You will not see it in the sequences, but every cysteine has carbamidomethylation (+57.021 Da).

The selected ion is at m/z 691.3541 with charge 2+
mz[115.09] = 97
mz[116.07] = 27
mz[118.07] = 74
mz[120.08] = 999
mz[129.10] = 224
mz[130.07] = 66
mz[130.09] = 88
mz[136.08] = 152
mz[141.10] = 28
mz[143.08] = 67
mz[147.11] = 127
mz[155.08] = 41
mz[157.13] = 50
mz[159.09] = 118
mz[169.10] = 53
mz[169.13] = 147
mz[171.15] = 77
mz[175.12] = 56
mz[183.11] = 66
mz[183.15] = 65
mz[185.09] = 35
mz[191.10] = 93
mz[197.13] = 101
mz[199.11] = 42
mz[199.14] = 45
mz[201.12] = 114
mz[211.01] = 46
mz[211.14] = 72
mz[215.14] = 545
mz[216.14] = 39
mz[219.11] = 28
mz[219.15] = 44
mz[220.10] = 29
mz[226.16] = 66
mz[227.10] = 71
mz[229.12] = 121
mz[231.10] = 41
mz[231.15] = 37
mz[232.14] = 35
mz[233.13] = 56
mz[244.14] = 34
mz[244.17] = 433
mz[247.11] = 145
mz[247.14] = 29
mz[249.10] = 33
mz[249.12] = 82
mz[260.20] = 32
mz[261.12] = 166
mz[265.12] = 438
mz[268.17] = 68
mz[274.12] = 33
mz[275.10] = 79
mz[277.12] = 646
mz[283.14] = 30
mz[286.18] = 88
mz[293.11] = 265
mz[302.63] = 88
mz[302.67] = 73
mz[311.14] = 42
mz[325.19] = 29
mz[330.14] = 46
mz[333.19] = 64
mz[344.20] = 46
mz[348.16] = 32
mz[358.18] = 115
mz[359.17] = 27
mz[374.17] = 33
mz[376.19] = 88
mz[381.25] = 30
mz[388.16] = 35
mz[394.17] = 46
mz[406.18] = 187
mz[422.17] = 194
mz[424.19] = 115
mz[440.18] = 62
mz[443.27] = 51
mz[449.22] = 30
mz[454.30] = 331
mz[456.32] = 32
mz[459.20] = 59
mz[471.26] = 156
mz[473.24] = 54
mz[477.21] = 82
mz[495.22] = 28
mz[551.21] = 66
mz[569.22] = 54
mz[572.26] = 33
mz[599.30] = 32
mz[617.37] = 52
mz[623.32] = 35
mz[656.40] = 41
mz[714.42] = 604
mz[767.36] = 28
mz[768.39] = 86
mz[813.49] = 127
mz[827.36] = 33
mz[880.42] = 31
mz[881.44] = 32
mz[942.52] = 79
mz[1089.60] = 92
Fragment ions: 120.08 [imm. F], 129.10 [y(1)-H2O], 130.09 [y(1)-NH3], 136.08 [imm. Y], 147.11 [y(1)], 169.13 [internal VP-CO], 183.15 [internal PL-CO], 197.13 [internal VP], 201.12 [internal EV-CO], 211.14 [internal PL], 226.16 [y(2)-H2O], 229.12 [internal EV], 233.13 [internal PY-CO], 244.17 [y(2)], 249.12 [internal FE-CO], 261.12 [internal PY], 265.12 [a(2)], 275.10 [b(2)-H2O], 277.12 [internal FE], 283.14 [internal YF-CO], 293.11 [b(2)], 311.14 [internal YF], 358.18 [internal PYP], 376.19 [internal FEV], 422.17 [b(3)-H2O], 440.18 [b(3)], 454.30 [y(4)], 471.26 [internal PYPL], 473.24 [internal FEVP], 551.21 [b(4)-H2O], 569.22 [b(4)], 617.37 [y(5)], 714.42 [y(6)], 813.49 [y(7)], 1089.60 [y(9)]
Rank 1: EYFEVPYPLPK
Assignment confidence: 99%
Molecular formula: C69H96N12O18
Monoisotopic mass: 1380.6966 Da
Cleavages seen: 8 of 10
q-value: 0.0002
Protein match: Aminopeptidase (LOC100827486, I1HYR8)
Location: 256-266
Order not fixed by the main ion series: E1-Y2, P8-L9

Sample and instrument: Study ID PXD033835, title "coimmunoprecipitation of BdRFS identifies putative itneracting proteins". Sample: Brachypodium distachyon. Experimental condition: material: leaf; health: healthy; extract: co-immunoprecipitation eluate, in-gel trypsin digest. Digest: trypsin. Instrument = Q Exactive HF; fragmentation = HCD.